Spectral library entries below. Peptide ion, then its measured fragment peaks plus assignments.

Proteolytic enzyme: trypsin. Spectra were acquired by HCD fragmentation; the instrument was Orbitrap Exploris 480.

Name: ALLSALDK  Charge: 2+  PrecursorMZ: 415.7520
101.071 (rel. int. 20)
102.055 (rel. int. 5)
110.071 (rel. int. 5)
120.081 (rel. int. 62)
129.102 (rel. int. 44) y1-H2O
130.086 (rel. int. 9) y1-NH3
136.076 (rel. int. 14)
143.118 (rel. int. 33)
144.066 (rel. int. 12)
147.113 (rel. int. 22) y1
154.050 (rel. int. 7)
155.082 (rel. int. 14)
157.133 (rel. int. 100) a2
158.093 (rel. int. 6)
159.076 (rel. int. 4)
159.093 (rel. int. 7)
168.030 (rel. int. 5)
171.076 (rel. int. 7)
171.113 (rel. int. 6)
173.129 (rel. int. 10)
175.119 (rel. int. 19)
177.102 (rel. int. 5)
185.056 (rel. int. 12)
185.129 (rel. int. 47) b2
185.164 (rel. int. 52)
186.088 (rel. int. 6)
187.144 (rel. int. 7)
189.087 (rel. int. 25)
195.042 (rel. int. 3)
197.129 (rel. int. 8)
199.072 (rel. int. 6)
199.181 (rel. int. 10)
201.124 (rel. int. 9)
205.098 (rel. int. 6)
213.159 (rel. int. 19)
217.082 (rel. int. 12)
225.124 (rel. int. 4)
227.174 (rel. int. 3)
229.118 (rel. int. 5)
231.061 (rel. int. 11)
233.165 (rel. int. 11)
235.075 (rel. int. 6)
242.150 (rel. int. 11)
245.126 (rel. int. 5)
246.181 (rel. int. 5)
251.103 (rel. int. 5)
254.150 (rel. int. 9)
257.123 (rel. int. 7)
262.140 (rel. int. 21) y2
263.156 (rel. int. 5)
268.166 (rel. int. 13)
272.165 (rel. int. 9)
299.687 (rel. int. 9)
300.189 (rel. int. 18)
301.189 (rel. int. 18)
303.213 (rel. int. 9)
320.124 (rel. int. 8)
339.718 (rel. int. 4)
340.220 (rel. int. 5)
341.218 (rel. int. 6)
348.724 (rel. int. 49)
349.225 (rel. int. 63)
356.190 (rel. int. 3)
370.208 (rel. int. 5)
371.138 (rel. int. 4)
375.230 (rel. int. 21)
376.239 (rel. int. 15)
389.143 (rel. int. 5)
396.261 (rel. int. 10)
405.267 (rel. int. 4)
405.767 (rel. int. 9)
421.235 (rel. int. 6)
429.287 (rel. int. 4)
431.263 (rel. int. 7)
446.263 (rel. int. 11) y4
488.317 (rel. int. 22)
489.322 (rel. int. 31)
498.335 (rel. int. 6)
500.267 (rel. int. 4)
502.297 (rel. int. 30)
507.816 (rel. int. 4)
533.293 (rel. int. 47) y5
538.266 (rel. int. 4)
581.306 (rel. int. 6)
588.327 (rel. int. 4)
599.379 (rel. int. 17)
600.366 (rel. int. 17)
601.379 (rel. int. 5)
603.349 (rel. int. 7)
615.384 (rel. int. 30)
616.377 (rel. int. 30)
617.380 (rel. int. 79)
628.366 (rel. int. 5) y6-H2O
646.376 (rel. int. 80) y6
694.395 (rel. int. 4)
696.438 (rel. int. 38)
697.443 (rel. int. 49)
730.466 (rel. int. 23)
759.462 (rel. int. 5) y7
841.450 (rel. int. 12)
Estimated probability: 99%

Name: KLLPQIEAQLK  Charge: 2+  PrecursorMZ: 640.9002
101.071 (rel. int. 10) Imm-Q
101.107 (rel. int. 12) a1
102.055 (rel. int. 8) Imm-E
102.949 (rel. int. 4)
104.053 (rel. int. 6)
110.071 (rel. int. 13)
115.087 (rel. int. 4)
120.081 (rel. int. 11)
129.102 (rel. int. 70) y1-H2O
130.086 (rel. int. 9) y1-NH3
136.075 (rel. int. 19)
143.118 (rel. int. 25)
147.113 (rel. int. 19) y1
171.113 (rel. int. 32)
173.092 (rel. int. 6)
175.119 (rel. int. 7)
183.149 (rel. int. 5)
187.144 (rel. int. 10)
197.128 (rel. int. 4)
197.164 (rel. int. 33)
199.180 (rel. int. 4)
200.103 (rel. int. 3)
201.087 (rel. int. 8)
201.123 (rel. int. 5)
211.144 (rel. int. 5)
215.139 (rel. int. 10)
217.136 (rel. int. 13)
224.175 (rel. int. 6) b2-H2O
225.160 (rel. int. 4) b2-NH3
226.119 (rel. int. 8)
230.114 (rel. int. 3)
231.113 (rel. int. 4)
242.186 (rel. int. 11) b2
244.165 (rel. int. 6)
245.132 (rel. int. 4)
249.123 (rel. int. 4)
260.196 (rel. int. 8) y2
300.154 (rel. int. 9)
327.274 (rel. int. 7) a3
337.259 (rel. int. 17) b3-H2O
338.242 (rel. int. 6) b3-NH3
339.203 (rel. int. 4) internal LPQ
341.144 (rel. int. 4)
355.270 (rel. int. 33) b3
381.226 (rel. int. 5)
398.219 (rel. int. 22)
412.183 (rel. int. 4)
423.191 (rel. int. 8)
459.293 (rel. int. 6) y4
463.768 (rel. int. 16) y8²⁺
468.245 (rel. int. 5) internal PQIE
502.259 (rel. int. 3)
503.263 (rel. int. 4)
520.313 (rel. int. 10) y9²⁺
530.263 (rel. int. 4)
536.275 (rel. int. 5)
539.281 (rel. int. 3) internal PQIEA
540.235 (rel. int. 6)
588.336 (rel. int. 8) y5
603.281 (rel. int. 5)
607.317 (rel. int. 7)
608.816 (rel. int. 4)
623.297 (rel. int. 4)
624.250 (rel. int. 4)
631.824 (rel. int. 4)
667.339 (rel. int. 7) internal PQIEAQ
701.418 (rel. int. 8) y6
722.339 (rel. int. 9)
732.324 (rel. int. 5)
744.392 (rel. int. 3)
750.386 (rel. int. 7)
773.366 (rel. int. 8)
780.425 (rel. int. 8)
791.378 (rel. int. 4)
796.895 (rel. int. 5)
803.352 (rel. int. 6)
804.385 (rel. int. 4)
808.419 (rel. int. 4)
829.483 (rel. int. 5) y7
837.362 (rel. int. 18)
840.413 (rel. int. 6)
849.455 (rel. int. 6)
879.453 (rel. int. 3)
920.435 (rel. int. 11)
924.465 (rel. int. 3)
926.529 (rel. int. 100) y8
959.448 (rel. int. 8)
984.432 (rel. int. 22)
1019.572 (rel. int. 5)
1021.606 (rel. int. 7) b9
1039.617 (rel. int. 21) y9
1042.528 (rel. int. 3)
1049.469 (rel. int. 9)
1066.520 (rel. int. 5)
1095.474 (rel. int. 4)
1113.476 (rel. int. 17)
1120.522 (rel. int. 5)
1134.633 (rel. int. 3)
1152.703 (rel. int. 8) y10
1184.515 (rel. int. 12)
Estimated probability: 99%